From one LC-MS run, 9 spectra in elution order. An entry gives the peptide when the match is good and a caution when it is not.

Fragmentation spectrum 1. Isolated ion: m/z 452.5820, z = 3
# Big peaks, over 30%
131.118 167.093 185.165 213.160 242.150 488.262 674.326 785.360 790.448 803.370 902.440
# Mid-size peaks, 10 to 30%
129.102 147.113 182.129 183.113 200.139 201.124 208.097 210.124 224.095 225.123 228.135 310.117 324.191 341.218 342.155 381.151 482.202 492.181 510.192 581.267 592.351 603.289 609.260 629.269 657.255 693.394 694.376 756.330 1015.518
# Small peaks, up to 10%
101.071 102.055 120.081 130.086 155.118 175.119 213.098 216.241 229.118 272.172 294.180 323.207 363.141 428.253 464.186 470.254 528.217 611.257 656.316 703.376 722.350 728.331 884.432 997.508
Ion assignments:
* 147.11 = y1
* 294.18 = y2
* 488.26 = y3
* 603.29 = y4
* 674.33 = y5
* 803.37 = y6
* 902.44 = y7
* 1015.52 = y8
* 242.15 = b2
* 341.22 = b3
* 129.10 = y1-H2O
* 130.09 = y1-NH3
* 470.25 = y3-H2O
* 656.32 = y5-H2O
* 785.36 = y6-H2O
* 884.43 = y7-H2O
* 997.51 = y8-H2O
* 225.12 = b2-NH3
* 323.21 = b3-H2O
* 324.19 = b3-NH3
* 381.15 = int. ADH(cam)
* 510.19 = int. EADH(cam)
* 528.22 = int. ADH(cam)F
* 101.07 = Imm-Q
* 102.06 = Imm-E
* 120.08 = Imm-F
Plausible peptides:
1) IQVLVEADH(cam)FK | likely

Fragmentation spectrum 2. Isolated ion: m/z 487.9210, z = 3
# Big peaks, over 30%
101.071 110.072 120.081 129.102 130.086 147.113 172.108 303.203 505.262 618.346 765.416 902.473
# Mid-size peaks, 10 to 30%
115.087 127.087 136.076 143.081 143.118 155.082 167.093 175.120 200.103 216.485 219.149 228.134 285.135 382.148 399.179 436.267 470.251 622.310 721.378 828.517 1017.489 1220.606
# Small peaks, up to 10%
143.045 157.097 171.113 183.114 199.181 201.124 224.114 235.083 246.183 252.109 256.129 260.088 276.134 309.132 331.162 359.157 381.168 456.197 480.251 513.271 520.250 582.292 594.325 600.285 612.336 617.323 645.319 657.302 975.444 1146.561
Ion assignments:
* 147.11 = y1
* 246.18 = y2
* 303.20 = y3
* 505.26 = y5
* 618.35 = y6
* 765.42 = y7
* 902.47 = y8
* 582.29 = y10++
* 200.10 = b2
* 129.10 = y1-H2O
* 130.09 = y1-NH3
* 1146.56 = y10-NH3
* 101.07 = a1
* 172.11 = a2
* 143.12 = int. AV-CO
* 157.10 = int. GV
* 171.11 = int. AV
* 183.11 = int. IS-H2O
* 201.12 = int. IS
* 224.11 = int. NH-CO
* 252.11 = int. NH
* 260.09 = int. SDG
* 285.14 = int. HF
* 359.16 = int. SDGV
* 399.18 = int. FNH
* 110.07 = Imm-H
* 120.08 = Imm-F
Plausible peptides:
1) (cam)-AAVFNHFISDGVK | likely

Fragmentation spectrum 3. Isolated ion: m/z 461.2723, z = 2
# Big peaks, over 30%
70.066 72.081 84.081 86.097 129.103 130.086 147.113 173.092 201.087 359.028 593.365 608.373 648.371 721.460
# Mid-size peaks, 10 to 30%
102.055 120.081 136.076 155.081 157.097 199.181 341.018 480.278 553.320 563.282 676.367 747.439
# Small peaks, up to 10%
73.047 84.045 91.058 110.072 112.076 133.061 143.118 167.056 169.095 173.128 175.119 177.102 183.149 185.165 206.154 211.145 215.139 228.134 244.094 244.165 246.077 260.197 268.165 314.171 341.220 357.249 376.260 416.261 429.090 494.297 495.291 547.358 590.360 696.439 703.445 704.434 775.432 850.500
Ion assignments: none
Plausible peptides: unidentified

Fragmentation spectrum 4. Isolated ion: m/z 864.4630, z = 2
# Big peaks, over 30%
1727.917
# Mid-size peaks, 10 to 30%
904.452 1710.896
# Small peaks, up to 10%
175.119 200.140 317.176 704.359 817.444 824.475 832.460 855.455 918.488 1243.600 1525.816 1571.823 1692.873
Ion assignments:
* 175.12 = y1
* 824.48 = y8
* 904.45 = b8
* 200.14 = a2
* 855.46 = parent-H2O++
* 1727.92 = parent
Plausible peptides:
1) NLNQALLDLHALGSAR and a sodium ion in place of a proton (+21.982 Da), position not fixed by the fragments | toss-up

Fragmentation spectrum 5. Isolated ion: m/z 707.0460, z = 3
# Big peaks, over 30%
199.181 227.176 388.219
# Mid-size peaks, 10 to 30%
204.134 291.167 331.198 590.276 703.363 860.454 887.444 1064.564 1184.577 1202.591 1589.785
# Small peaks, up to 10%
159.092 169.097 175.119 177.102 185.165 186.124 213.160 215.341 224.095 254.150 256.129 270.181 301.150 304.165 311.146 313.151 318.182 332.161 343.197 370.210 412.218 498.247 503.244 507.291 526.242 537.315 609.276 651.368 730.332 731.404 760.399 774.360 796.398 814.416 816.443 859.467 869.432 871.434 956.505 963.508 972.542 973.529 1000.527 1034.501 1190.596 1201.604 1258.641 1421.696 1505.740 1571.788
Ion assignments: none
Plausible peptides: not identified

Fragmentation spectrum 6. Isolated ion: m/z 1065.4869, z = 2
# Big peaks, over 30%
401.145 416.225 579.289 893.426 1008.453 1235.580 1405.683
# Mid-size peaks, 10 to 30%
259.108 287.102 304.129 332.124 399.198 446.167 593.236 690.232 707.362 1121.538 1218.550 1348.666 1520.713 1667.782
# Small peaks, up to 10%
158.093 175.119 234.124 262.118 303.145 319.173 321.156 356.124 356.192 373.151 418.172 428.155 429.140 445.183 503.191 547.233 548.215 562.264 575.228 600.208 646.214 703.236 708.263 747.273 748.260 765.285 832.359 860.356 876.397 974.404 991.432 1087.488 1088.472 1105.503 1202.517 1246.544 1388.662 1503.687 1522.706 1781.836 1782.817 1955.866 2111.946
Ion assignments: none
Plausible peptides: no peptide assigned

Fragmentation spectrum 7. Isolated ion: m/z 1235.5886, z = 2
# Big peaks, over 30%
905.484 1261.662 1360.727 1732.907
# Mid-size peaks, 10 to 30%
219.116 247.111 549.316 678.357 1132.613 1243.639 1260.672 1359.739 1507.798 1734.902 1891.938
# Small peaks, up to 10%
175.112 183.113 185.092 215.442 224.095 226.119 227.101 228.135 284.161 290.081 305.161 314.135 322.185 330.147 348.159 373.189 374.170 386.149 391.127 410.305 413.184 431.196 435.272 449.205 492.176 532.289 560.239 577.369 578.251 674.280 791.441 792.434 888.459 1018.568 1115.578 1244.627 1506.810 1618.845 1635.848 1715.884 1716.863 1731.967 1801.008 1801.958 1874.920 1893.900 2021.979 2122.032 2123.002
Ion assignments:
* 322.19 = y2
* 435.27 = y3
* 549.32 = y4
* 678.36 = y5
* 791.44 = y6
* 905.48 = y7
* 1018.57 = y8
* 1132.61 = y9
* 1261.66 = y10
* 1360.73 = y11
* 1507.80 = y12
* 1635.85 = y13
* 1732.91 = y14
* 2021.98 = y16
* 2123.00 = y17
* 247.11 = b2
* 348.16 = b3
* 449.21 = b4
* 578.25 = b5
* 305.16 = y2-NH3
* 532.29 = y4-NH3
* 888.46 = y7-NH3
* 1115.58 = y9-NH3
* 1243.64 = y10-H2O
* 1244.63 = y10-NH3
* 1715.88 = y14-NH3
* 1874.92 = y15-H2O
* 183.11 = b2-CH4SO
* 284.16 = b3-CH4SO
* 330.15 = b3-H2O
* 431.20 = b4-H2O
* 560.24 = b5-H2O
* 674.28 = b6-CH4SO
* 219.12 = a2
* 226.12 = int. PQ
* 228.14 = int. NI
* 290.08 = int. EC(cam)
* 373.19 = int. PQF
* 386.15 = int. C(cam)PQ
* 391.13 = int. TEC(cam)
* 492.18 = int. TTEC(cam)
Plausible peptides:
1) M(ox)VTTEC(cam)PQFVQ(deam)NINIENLFR | likely
2) M(ox)VTTEC(cam)PQ(deam)FVQNINIENLFR | long shot
Localization is not certain.
Protein match: Protein S100-A8 (S100a8, P27005)
Protein's organism: Mus musculus

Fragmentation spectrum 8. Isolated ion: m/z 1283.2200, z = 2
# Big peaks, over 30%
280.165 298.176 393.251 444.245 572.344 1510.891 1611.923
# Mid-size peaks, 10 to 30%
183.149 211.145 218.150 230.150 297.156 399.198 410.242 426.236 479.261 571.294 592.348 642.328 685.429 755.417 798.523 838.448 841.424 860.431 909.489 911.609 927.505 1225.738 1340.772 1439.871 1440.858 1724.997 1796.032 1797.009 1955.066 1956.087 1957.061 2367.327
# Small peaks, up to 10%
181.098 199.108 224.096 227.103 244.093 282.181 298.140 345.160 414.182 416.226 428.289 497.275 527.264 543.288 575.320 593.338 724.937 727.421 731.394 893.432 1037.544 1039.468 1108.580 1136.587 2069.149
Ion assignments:
* 218.15 = y2
* 444.25 = y4
* 572.34 = y5
* 685.43 = y6
* 798.52 = y7
* 911.61 = y8
* 1225.74 = y11
* 1340.77 = y12
* 1439.87 = y13
* 1510.89 = y14
* 1611.92 = y15
* 1725.00 = y16
* 1796.03 = y17
* 1956.09 = y18
* 2069.15 = y19
* 297.16 = b3
* 410.24 = b4
* 497.28 = b5
* 841.42 = b8
* 426.24 = y4-H2O
* 479.26 = b5-H2O
* 592.35 = b6-H2O
* 1037.54 = b10-H2O
* 1108.58 = b11-H2O
* 183.15 = int. PL-CO
* 199.11 = int. PE-CO
* 211.15 = int. PL
* 227.10 = int. PE
* 244.09 = int. DQ
* 280.17 = int. PLS-H2O
* 282.18 = int. APL
* 298.14 = int. PEA
* 298.18 = int. PLS
* 345.16 = int. LC(cam)A
* 571.29 = int. PLSLC(cam)
* 642.33 = int. PLSLC(cam)A
Plausible peptides:
1) (cam)-AAPLSLC(cam)ALTAVDQSVLLLKPEAK | toss-up

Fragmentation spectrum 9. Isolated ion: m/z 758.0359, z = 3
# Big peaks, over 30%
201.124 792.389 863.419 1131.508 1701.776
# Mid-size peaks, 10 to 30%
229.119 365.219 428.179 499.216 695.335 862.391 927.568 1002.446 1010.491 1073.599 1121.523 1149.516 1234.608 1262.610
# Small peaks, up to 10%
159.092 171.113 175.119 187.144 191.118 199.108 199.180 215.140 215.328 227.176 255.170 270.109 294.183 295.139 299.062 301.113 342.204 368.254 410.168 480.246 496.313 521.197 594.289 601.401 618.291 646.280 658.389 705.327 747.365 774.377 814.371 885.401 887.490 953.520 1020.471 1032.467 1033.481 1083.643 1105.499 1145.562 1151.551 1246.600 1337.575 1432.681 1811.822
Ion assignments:
* 294.18 = y2
* 365.22 = y3
* 480.25 = y4
* 594.29 = y5
* 695.34 = y6
* 792.39 = y7
* 863.42 = y8
* 1010.49 = y9
* 1701.78 = y15
* 229.12 = b2
* 342.20 = b3
* 862.39 = b8
* 1149.52 = b10
* 1262.61 = b11
* 774.38 = y7-H2O
* 1811.82 = y16-H2O
* 1131.51 = b10-H2O
* 201.12 = a2
* 1121.52 = a10
* 1234.61 = a11
* 171.11 = int. PT-CO
* 187.14 = int. LT-CO
* 199.11 = int. PT
* 199.18 = int. LL-CO
* 215.14 = int. LT
* 227.18 = int. LL
* 301.11 = int. NDA
* 428.18 = int. PTND
* 499.22 = int. PTNDA
* 646.28 = int. PTNDAF
* 159.09 = Imm-W
Plausible peptides:
1) DLLTQPGDWTLFAPTNDAFK + a sodium ion in place of a proton (+21.982 Da) (site open) | very likely
Protein match: Periostin (Postn, Q62009)
Protein's organism: Mus musculus

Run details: Taxonomy: Mus musculus. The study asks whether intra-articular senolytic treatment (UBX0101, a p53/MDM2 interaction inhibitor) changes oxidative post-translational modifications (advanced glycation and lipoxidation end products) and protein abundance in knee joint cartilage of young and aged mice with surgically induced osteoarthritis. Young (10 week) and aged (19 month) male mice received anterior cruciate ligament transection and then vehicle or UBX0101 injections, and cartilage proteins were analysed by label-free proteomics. Experimental condition: strain: C57BL/6; material: knee joint cartilage; health: osteoarthritis (anterior cruciate ligament transection). Proteins were subjected to digestion with trypsin. MS used: Q Exactive HF.